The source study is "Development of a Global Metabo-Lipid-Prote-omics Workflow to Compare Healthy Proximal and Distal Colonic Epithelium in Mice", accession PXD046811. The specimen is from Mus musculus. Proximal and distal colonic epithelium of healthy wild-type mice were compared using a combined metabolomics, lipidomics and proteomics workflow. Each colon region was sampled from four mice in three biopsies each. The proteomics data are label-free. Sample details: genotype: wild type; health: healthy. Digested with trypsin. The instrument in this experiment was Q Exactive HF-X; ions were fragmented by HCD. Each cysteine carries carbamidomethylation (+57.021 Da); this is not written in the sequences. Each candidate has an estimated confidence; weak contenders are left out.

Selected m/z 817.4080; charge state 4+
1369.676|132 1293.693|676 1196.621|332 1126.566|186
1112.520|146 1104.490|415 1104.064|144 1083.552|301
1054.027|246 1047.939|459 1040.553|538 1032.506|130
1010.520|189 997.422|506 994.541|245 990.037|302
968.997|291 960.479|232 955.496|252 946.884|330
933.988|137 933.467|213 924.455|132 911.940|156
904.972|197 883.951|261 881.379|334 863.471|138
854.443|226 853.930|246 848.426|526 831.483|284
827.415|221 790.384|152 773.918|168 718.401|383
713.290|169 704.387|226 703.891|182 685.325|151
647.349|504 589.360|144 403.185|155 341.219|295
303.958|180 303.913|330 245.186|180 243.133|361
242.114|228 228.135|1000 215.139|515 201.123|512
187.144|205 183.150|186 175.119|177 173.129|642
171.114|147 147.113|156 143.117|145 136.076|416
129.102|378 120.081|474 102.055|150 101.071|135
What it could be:
  GLTDNFADVQVSVVDCPDLTKEPFTFPVR	high, 90%
Modified residues: only the fixed ones; Chemical formula: C146H224N36O47S; Calculated monoisotopic mass: 3265.5965 Da; Intensity explained: 12%; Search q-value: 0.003; Source protein: Ester hydrolase C11orf54 homolog (Q91V76); Species: Mus musculus; Order not shown by the fragments: G1-L2, T3-V11, V13-D15, P17-E22, P23-V28
Explained peaks:
| m/z | ion |
|---|---|
| 101.07 | imm. Q |
| 102.06 | imm. E |
| 120.08 | imm. F |
| 143.12 | a2+ |
| 171.11 | b2+ |
| 175.12 | y1+ |
| 773.92 | y13++ |
| 853.93 | y14++ |
| 863.47 | y7+ |
| 1010.52 | y17++ |
| 1054.03 | y18++ |
Looks chimeric with: INLPIQTFSALNFR (2+, m/z 817.46): b2+ 228.14, b3+ 341.22, y8+ 955.50, y9+ 1083.55, y11+ 1293.69